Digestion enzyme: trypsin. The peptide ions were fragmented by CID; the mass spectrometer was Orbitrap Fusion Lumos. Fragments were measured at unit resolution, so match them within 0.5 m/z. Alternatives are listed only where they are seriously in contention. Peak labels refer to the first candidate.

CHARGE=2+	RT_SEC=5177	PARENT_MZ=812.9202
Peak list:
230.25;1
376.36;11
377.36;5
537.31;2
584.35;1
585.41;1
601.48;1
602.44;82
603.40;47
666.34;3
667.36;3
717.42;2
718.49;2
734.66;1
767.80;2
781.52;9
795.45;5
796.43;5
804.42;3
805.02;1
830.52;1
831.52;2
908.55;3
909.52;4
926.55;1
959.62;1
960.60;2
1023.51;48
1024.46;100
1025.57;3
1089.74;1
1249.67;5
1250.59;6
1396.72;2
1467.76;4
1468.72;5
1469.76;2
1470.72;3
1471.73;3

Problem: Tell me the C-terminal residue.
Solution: K, that is, lysine.

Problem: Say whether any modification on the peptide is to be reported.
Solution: Yes. What should be reported: a TMT 6/10/11-plex tag on the N-terminus, carbamidomethylation on C2 and a TMT 6/10/11-plex tag on K9.

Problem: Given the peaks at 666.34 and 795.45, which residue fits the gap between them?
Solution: The residue matching the gap of 129.11 is glutamate (E), residue mass 129.04.

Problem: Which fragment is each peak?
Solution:
376.36 → y1 +K[+229.1629]
602.44 → y3 +PE
717.42 → y4 +D
537.31 → b2 +[+229.1629]-FC[+57.0215]
666.34 → b3 +E
795.45 → b4 +E
908.55 → b5 +L
1023.51 → b6 +D
1249.67 → b8 +PE
585.41 → y3-NH3

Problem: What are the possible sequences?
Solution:
* [+229.1629]-FC[+57.0215]EELDPEK[+229.1629]: very high